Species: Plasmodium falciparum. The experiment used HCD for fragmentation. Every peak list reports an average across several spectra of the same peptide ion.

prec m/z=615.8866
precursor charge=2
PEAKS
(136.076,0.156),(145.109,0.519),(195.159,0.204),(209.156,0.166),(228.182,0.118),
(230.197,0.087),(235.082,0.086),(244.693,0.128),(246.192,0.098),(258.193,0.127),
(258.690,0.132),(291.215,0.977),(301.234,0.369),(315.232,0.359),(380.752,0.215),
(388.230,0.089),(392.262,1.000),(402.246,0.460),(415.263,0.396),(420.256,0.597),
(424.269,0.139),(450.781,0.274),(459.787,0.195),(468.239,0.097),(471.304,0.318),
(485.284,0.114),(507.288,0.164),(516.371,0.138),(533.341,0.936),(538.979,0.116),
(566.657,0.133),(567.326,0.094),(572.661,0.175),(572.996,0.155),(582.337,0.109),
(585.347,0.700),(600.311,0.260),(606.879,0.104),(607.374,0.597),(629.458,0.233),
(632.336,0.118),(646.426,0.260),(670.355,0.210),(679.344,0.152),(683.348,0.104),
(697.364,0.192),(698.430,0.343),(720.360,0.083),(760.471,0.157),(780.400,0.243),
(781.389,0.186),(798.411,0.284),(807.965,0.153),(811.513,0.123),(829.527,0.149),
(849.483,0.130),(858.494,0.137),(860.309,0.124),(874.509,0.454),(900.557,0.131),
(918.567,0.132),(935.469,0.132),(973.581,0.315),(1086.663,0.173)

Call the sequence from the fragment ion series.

The neutral mass of the precursor (m/z 615.8866, 2+) is 1229.759 Da.

y series, reading in from the C-terminus, initial value water plus a proton (19.018):
y1 291.215: +272.197 = K(+144.10)
y2 420.256: +129.041 = E
y3 533.341: +113.085 = L/I
y4 646.426: +113.085 = L/I
y5 760.471: +114.045 = N
y6 874.509: +114.038 = N
y7 973.581: +99.072 = V
MH+ minus the last y ion: 257.18 = L/I with the terminal +144.10

b series, read from the N-terminus, starting from a proton (1.007):
b1 258.193: +257.186 = L/I with the terminal +144.10
b3 471.304: +213.111 = possibly G + R, or N + V
b4 585.347: +114.043 = N
b5 698.430: +113.083 = L/I
b6 811.513: +113.083 = L/I
From the last b ion to the whole peptide (MH+, less water): 401.24 = possibly E + K(+144.10)

The peptide comes out as (+144.10)-LVNNIIEK(+144.10), calculated mass 1229.759 Da. These steps cannot tell L from I.

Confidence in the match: almost certain, 99%
Matched peaks:
291.22 → y(1)
533.34 → y(3)
585.35 → b(4)
420.26 → y(2)
607.37 → p-17^2
145.11 → whole tag
402.25 → y(2)-18
874.51 → y(6)
698.43 → b(5)
471.30 → b(3)
973.58 → y(7)
646.43 → y(4)
760.47 → y(5)
258.19 → b(1)
811.51 → b(6)
606.88 → p-18^2
230.20 → a(1)